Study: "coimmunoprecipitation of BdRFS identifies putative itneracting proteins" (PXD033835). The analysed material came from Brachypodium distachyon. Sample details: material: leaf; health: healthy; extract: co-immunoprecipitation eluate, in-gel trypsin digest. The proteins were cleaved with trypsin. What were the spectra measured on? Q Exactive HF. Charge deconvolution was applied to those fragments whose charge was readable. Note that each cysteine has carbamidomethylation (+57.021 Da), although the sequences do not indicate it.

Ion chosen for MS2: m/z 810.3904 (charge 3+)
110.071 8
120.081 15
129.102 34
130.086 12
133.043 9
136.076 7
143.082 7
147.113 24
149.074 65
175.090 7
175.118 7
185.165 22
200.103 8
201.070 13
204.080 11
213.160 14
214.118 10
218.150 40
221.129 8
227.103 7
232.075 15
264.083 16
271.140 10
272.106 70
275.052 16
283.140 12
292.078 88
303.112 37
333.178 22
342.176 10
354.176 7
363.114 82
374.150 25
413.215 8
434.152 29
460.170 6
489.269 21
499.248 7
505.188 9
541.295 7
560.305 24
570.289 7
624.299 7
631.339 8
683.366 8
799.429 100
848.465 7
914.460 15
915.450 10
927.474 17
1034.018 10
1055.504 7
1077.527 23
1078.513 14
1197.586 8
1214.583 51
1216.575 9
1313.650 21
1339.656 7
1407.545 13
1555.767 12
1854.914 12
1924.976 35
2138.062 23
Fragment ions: y1 (147.11) | y2 (218.15) | y3 (333.18) | y5 (489.27) | y6 (560.31) | y7 (631.34) | y9 (799.43) | y10 (914.46) | y11 (1077.53) | y12 (1214.58) | y13 (1313.65) | y15 (1555.77) | y19(2+) (927.47) | y20 (1924.98) | y22(2+) (1034.02) | y23 (2138.06) | b2 (292.08) | b3 (363.11) | b4 (434.15) | b5 (505.19) | y1-18 (129.10) | y1-17 (130.09) | b13-18 (1197.59) | a2 (264.08) | int. AA (143.08) | int. IV-28 (185.17) | int. AAG (200.10) | int. CA-28 (204.08) | int. IV (213.16) | int. AAA (214.12) | int. CA (232.08) | int. AAAG (271.14) | int. CAA (303.11) | int. CAAA (374.15) | immonium H (110.07) | immonium C(cam) (133.04) | immonium Y (136.08)
Candidate: MCAAAAGAAVEIVHYDPAAAGVDAK (confidence 99%)
PTMs: only the fixed ones
Molecular formula: C104H165N29O34S2
Calculated mass: 2428.1515 Da
Error: -0.9 ppm
Matched intensity: 71%
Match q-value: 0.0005
Source protein: NAD-dependent epimerase/dehydratase domain-containing protein (LOC100829026, I1H2M6)
Precursor neutral mass: 2428.149 Da
Order taken from the database: M1-C2, G7-V10, E11-I12, P17-A18, G21-V22